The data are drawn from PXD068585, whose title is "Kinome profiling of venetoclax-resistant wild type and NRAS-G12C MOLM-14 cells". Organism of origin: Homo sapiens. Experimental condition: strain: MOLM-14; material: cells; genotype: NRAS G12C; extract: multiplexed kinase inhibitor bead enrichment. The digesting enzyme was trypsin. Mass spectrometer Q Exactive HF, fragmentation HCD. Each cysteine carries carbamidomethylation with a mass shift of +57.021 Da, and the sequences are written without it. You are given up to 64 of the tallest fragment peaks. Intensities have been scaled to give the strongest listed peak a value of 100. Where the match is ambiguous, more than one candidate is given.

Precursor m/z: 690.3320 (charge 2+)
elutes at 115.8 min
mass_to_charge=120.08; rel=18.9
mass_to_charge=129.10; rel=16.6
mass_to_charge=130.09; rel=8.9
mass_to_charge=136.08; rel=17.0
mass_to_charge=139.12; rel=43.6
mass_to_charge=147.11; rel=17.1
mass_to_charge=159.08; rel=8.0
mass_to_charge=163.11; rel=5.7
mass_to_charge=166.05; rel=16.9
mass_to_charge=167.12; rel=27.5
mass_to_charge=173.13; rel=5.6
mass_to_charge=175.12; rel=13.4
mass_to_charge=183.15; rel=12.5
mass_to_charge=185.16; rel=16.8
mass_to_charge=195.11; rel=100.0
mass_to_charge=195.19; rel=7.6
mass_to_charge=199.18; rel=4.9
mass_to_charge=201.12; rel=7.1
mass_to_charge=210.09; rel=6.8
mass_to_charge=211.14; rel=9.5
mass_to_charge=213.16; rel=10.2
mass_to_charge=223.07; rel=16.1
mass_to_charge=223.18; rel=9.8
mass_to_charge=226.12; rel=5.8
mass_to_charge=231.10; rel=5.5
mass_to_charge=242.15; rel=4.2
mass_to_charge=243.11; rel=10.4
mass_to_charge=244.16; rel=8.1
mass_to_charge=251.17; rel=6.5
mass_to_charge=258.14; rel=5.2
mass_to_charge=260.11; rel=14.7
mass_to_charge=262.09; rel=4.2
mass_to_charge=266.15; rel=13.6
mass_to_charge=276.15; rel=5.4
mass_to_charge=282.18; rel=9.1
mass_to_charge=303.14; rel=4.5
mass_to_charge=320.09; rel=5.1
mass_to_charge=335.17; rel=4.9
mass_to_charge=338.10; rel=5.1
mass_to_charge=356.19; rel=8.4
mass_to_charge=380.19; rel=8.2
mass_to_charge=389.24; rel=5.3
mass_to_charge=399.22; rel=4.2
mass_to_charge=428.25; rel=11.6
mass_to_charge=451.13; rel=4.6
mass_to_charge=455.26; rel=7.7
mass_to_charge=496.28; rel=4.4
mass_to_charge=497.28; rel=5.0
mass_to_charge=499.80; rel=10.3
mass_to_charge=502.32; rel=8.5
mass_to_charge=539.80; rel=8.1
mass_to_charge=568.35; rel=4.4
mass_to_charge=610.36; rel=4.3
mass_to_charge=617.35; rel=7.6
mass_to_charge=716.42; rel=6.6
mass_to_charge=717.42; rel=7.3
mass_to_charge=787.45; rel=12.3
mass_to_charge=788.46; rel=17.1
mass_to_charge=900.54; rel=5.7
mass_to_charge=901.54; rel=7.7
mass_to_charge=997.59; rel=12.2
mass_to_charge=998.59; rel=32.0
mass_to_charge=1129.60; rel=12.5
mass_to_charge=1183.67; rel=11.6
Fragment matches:
mz,ion
166.05,y1+
223.07,y2+
338.10,y3+
213.16,b2+
455.26,b4+
568.35,b5+
159.08,y2-CH4SO+
320.09,y3-H2O+
451.13,y4-H2O+
185.16,a2+
Match: VINQILTEMDGM[+15.9949]
How sure: 0.90
Other possibilities: none close
Mods: oxidation on M12 | Chemical formula: C57H98N14O21S2 | Mass error: +1.6 ppm | Matched intensity: 13% | Backbone bonds with an ion: 6 of 11 | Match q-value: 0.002 | Protein: Transitional endoplasmic reticulum ATPase (VCP, P55072) | Position in protein: 600-611 | Species: Homo sapiens | Specificity: one end was not made by the enzyme